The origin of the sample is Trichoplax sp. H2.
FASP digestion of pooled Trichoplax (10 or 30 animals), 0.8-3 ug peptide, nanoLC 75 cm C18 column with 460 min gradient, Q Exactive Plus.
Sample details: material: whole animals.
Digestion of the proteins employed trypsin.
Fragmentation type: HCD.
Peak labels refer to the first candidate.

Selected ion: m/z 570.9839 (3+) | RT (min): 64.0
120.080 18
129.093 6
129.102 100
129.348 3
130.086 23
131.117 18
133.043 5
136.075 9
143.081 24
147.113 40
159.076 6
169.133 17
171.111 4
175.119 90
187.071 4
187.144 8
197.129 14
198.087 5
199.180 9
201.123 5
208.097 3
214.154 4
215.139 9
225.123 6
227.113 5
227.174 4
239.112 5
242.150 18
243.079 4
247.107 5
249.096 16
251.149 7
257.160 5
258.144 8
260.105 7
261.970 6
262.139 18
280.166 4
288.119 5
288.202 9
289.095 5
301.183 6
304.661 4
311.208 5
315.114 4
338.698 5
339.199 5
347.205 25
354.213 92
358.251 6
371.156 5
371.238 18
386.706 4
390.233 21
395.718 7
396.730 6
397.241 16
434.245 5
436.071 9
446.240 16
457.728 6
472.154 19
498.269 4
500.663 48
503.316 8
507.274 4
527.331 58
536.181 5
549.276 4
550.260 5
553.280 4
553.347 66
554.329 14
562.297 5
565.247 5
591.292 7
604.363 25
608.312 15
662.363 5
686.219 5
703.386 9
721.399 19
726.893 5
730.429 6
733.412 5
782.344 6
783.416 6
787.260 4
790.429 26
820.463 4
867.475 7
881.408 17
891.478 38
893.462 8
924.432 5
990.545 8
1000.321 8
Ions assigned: y_1 +K at 147.113 | y_2 +D at 262.139 | y_3 +K at 390.233 | y_4 +I at 503.316 | y_5 +T at 604.363 | y_6 +E at 733.412 | y_7 +G at 790.429 | y_7++ at 395.718 | y_8 +T at 891.478 | y_8++ at 446.240 | y_9 +V at 990.545 | b_2 +LQ at 242.150 | b_4 +QH at 507.274 | b_5 +T at 608.312 | b_5++ at 304.661 | b_6 +L at 721.399 | b_7 +V at 820.463 | y_1-H2O at 129.102 | y_1-NH3 at 130.086 | y_12-H2O++ at 662.363 | y_13-NH3++ at 726.893 | b_2-NH3 at 225.123 | b_5-NH3 at 591.292 | b_6-H2O at 703.386 | a_2 at 214.154 | int. VTG at 258.144 | int. TGE at 288.119
Match: LQQHTLVTGETIKDK
Probability: 0.99
Could also be: none in contention
Chemical formula: C74H127N21O25
Calculated mass: 1709.9312 Da
Explained intensity: 34%
Bond coverage: 12 of 14
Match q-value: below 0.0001
Protein: AAA+ ATPase domain-containing protein (TRIADDRAFT_59929, B3S6U2)
Residues: 40-54
Observed mass: 1709.930 Da
Residues the ladder does not order: L1-Q2, Q3-H4